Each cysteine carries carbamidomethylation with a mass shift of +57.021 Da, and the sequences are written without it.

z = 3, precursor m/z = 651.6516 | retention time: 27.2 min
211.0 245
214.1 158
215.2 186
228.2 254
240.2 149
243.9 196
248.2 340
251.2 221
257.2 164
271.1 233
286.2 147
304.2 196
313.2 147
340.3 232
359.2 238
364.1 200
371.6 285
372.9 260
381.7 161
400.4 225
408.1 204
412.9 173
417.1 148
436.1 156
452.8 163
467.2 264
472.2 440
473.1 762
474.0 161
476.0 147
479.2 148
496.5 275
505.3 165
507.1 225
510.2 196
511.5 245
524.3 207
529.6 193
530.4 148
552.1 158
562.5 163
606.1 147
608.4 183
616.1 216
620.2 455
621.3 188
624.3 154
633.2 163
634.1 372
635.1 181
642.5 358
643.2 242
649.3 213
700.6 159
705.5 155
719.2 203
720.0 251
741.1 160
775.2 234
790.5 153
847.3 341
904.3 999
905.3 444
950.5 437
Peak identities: y2 248.2; y5 620.2; y6 719.2; y8 847.3; y9 904.3; y9(2+) 452.8; b2 228.2; b8 950.5; b8(2+) 476.0; y3-18 359.2; b2-17 211.0; b5-18 524.3; y7 or y15-18(2+) 790.5; y5 iso1 621.3; y9 iso1 905.3
Candidate peptides:
- VQKGEYMNVGGAVNEETK, 0.99
Chemical formula: C82H133N23O30S | Calculated monoisotopic mass: 1951.9309 Da | Mass error: +1.0 ppm | Backbone bonds with an ion: 7 of 17 | Source protein: Uncharacterized lipoprotein YjhA (yjhA, O34725) | Location: 85-102 | Species: Bacillus subtilis | Observed mass: 1951.933 Da | Order not fixed by the main ion series: V1-Q2, K3-N8, G11-A12, N14-E16, T17-K18

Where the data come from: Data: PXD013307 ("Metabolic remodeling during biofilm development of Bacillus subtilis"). Taxon: Bacillus subtilis subsp. subtilis NCIB 3610 = ATCC 6051 = DSM 10. Protease for the digest: trypsin. Peptide fragmentation: HCD. Expect fragment mass errors of up to 0.5 m/z.